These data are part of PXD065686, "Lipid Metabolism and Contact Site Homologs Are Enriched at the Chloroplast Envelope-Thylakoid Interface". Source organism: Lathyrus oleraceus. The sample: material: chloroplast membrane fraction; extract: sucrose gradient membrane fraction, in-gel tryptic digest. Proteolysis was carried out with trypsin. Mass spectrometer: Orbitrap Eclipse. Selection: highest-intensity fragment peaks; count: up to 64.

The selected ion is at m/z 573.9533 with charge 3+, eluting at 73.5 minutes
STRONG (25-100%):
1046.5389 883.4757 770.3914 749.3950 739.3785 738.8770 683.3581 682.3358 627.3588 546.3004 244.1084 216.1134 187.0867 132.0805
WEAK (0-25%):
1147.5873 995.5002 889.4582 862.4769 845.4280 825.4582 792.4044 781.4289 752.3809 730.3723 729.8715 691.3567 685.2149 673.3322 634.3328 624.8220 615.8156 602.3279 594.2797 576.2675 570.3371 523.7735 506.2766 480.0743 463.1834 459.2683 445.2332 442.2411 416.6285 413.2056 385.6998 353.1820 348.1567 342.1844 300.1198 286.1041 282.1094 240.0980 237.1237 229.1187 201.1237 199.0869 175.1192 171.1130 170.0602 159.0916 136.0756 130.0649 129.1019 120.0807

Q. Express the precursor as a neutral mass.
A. Neutral mass = 3 × (m/z − 1.00728) = 1718.838 Da.

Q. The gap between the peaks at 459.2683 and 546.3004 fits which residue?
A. Gap: 87.0321 | Match: serine (S) | Residue mass: 87.0320

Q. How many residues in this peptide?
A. 15 residues.

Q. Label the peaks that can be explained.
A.
  244.11 b_2
  770.39 y_7
  216.11 a_2
  883.48 y_8
  683.36 y_6
  739.38 y_13++ M+1
  682.34 y_12++
  738.88 y_13++
  546.30 y_5
  1046.54 y_9
  624.82 y_11++
  136.08 Imm-Y
  523.77 y_9++
  175.12 y_1
  673.33 y_12-H2O++
  459.27 y_4
  1147.59 y_10
  730.37 y_13-H2O++ M+1
  229.12 int LD
  385.70 y_7++
  729.87 y_13-H2O++
  159.09 Imm-W
  342.18 y_6++
  442.24 y_8++
  752.38 y_7-H2O
  201.12 int LS
  615.82 y_11-H2O++

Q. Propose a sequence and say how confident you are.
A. GWLDTTYLSHSGNLR
Match confidence: confident, 99%

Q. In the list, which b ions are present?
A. b2.